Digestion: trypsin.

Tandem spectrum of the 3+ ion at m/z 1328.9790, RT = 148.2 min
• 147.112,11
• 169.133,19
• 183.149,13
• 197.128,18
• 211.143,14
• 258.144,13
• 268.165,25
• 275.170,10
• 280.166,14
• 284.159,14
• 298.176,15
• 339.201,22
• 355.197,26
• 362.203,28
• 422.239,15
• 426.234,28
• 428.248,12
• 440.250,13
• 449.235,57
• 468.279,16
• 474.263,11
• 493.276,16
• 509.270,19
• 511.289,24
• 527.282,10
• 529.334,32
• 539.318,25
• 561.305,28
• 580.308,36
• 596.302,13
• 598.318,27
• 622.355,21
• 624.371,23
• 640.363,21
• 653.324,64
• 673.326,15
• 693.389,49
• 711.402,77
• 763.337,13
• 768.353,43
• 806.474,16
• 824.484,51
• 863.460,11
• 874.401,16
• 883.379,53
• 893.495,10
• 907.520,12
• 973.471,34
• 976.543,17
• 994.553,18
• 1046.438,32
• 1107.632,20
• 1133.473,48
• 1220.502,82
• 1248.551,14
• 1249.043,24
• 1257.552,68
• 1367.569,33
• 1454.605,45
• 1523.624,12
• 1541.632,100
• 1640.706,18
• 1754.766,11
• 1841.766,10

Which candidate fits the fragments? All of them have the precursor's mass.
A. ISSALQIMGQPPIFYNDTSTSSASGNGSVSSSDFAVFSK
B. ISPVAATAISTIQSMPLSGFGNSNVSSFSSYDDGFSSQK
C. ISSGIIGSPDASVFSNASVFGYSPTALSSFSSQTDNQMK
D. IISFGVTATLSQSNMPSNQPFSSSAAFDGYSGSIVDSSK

The answer is B, ISPVAATAISTIQSMPLSGFGNSNVSSFSSYDDGFSSQK. Totals of matched b and y ions: 1 for A, 23 for B, 1 for C and 1 for D.

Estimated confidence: high
Peaks accounted for: 147.112 y1 | 169.133 int(PV-CO) | 183.149 int(PL-CO) | 197.128 int(PV) | 211.143 int(PL) | 258.144 y2-NH3 | 268.165 int(PVA) | 275.170 y2 | 280.166 b3-H2O | 284.159 int(SPV) | 298.176 b3 | 339.201 int(PVAA) | 355.197 int(SPVA) | 362.203 y3 | 440.250 int(PVAAT) | 449.235 y4 | 468.279 b5 | 511.289 int(PVAATA) | 539.318 b6 | 596.302 y5 | 622.355 b7-H2O | 640.363 b7 | 653.324 y6 | 693.389 b8-H2O | 711.402 b8 | 768.353 y7 | 806.474 b9-H2O | 824.484 b9 | 883.379 y8 | 994.553 b11-H2O | 1046.438 y9 | 1107.632 b12-H2O | 1133.473 y10 | 1220.502 y11 | 1248.551 y24-H2O++ | 1249.043 y24-NH3++ | 1257.552 y24++ | 1367.569 y12 | 1454.605 y13 | 1523.624 y14-H2O | 1541.632 y14 | 1640.706 y15 | 1841.766 y17